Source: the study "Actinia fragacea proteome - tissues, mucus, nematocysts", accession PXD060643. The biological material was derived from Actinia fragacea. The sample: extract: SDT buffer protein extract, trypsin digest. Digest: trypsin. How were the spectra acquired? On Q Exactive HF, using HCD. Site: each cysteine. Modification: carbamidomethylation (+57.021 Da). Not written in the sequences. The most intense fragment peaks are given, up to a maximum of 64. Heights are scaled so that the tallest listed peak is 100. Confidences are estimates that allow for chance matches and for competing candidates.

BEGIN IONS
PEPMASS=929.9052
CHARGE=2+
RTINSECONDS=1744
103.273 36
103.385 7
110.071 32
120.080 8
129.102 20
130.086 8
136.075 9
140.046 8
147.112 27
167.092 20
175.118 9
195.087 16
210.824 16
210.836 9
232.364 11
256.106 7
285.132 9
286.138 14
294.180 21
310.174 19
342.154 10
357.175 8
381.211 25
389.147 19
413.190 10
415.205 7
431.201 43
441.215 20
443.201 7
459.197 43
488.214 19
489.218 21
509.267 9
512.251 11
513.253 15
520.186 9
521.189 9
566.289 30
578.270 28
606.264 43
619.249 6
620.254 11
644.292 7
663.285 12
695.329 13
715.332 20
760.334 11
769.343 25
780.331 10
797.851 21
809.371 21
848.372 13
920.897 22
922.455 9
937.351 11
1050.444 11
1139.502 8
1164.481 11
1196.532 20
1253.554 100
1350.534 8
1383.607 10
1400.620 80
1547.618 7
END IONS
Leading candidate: YTGHFGGGCINEGQSFK
Posterior probability: 0.99
Chemical formula: C81H115N23O26S | Theoretical neutral mass: 1857.8104 Da | Precursor error: -7.8 ppm | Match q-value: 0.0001 | Observed mass: 1857.796 Da | Specificity: one end was not made by the enzyme | Stretches of unproven order: G8-C9
Assigned peaks: y(1) = 147.112, y(2) = 294.180, y(3) = 381.211, y(4) = 509.267, y(5) = 566.289, y(6) = 695.329, y(7) = 809.371, y(8) = 922.455, y(10) = 1139.502, y(11) = 1196.532, y(12) = 1253.554, y(13) = 1400.620, y(14)++ = 769.343, y(15)++ = 797.851, y(16)++ = 848.372, b(4) = 459.197, b(5) = 606.264, b(6) = 663.285, b(9) = 937.351, b(10) = 1050.444, b(11) = 1164.481, b(13) = 1350.534, y(1)-H2O = 129.102, y(1)-NH3 = 130.086, y(13)-NH3 = 1383.607, y(14)-H2O++ = 760.334, b(15)-H2O = 1547.618, a(4) = 431.201, a(5) = 578.270, p-H2O++ = 920.897, int GH-CO = 167.092, int GH = 195.087, int HF = 285.132, int GHF = 342.154, int INE = 357.175, int TGHF = 443.201, immonium H = 110.071, immonium F = 120.080, immonium Y = 136.075